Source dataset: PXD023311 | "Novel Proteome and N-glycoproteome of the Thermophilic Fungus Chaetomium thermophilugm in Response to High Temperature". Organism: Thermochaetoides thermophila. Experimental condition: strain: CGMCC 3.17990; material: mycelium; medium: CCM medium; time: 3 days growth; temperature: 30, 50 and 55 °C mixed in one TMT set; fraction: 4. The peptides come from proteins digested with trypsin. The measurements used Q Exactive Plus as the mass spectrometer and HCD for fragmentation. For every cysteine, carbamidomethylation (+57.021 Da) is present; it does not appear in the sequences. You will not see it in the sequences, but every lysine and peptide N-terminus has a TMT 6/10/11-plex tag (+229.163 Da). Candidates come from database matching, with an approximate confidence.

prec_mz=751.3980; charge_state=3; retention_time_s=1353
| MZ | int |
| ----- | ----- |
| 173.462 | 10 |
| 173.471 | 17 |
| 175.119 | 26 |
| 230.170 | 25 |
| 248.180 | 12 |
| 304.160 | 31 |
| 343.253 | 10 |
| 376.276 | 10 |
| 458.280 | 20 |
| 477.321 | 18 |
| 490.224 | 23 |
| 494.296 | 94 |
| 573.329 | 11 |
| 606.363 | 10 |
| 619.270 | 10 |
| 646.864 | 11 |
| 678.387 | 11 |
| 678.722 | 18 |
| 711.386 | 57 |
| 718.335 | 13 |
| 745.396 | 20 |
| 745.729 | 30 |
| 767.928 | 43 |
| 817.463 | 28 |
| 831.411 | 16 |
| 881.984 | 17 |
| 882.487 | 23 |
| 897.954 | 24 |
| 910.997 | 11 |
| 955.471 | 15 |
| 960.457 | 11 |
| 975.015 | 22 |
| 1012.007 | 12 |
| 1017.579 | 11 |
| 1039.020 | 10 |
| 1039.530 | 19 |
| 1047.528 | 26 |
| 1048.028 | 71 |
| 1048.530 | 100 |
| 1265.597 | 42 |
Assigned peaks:
ion	m/z
y1 +R	175.119
y2 +E	304.160
y4 +GE	490.224
y5 +E	619.270
y6 +V	718.335
y7 +L	831.411
y8 +E	960.457
y11 +GTF	1265.597
y14++ +KGD	897.954
y15++ +D	955.471
b1 +I	343.253
b2 +D	458.280
b5++ +KGD	494.296
b7++ +GT	573.329
b8++ +F	646.864
b9++ +E	711.386
b10++ +L	767.928
b11++ +V	817.463
b12++ +E	881.984
b14++ +GE	975.015
b15++ +E	1039.530
prec-H2O+++	745.396
cleaved tag	230.170
prec-H2O+++ isotope	745.729
b12++ isotope	882.487
Suggested sequence: IDKGDGTFELVEGEER
ID confidence: 99%
Lower-ranked matches: none
Mods: only the fixed ones
Formula: C92[13C]8H160N22[15N]2O34
Precursor mass error: -0.7 ppm
Share of listed intensity explained: 65%
Bonds covered: 11 of 15
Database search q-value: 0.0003
Source protein: Putative gamma-glutamylcyclotransferase (CTHT_0029280, G0S840)
Species: Chaetomium thermophilum
Residues whose order the peaks leave open: K3-D5, G6-T7, G13-E14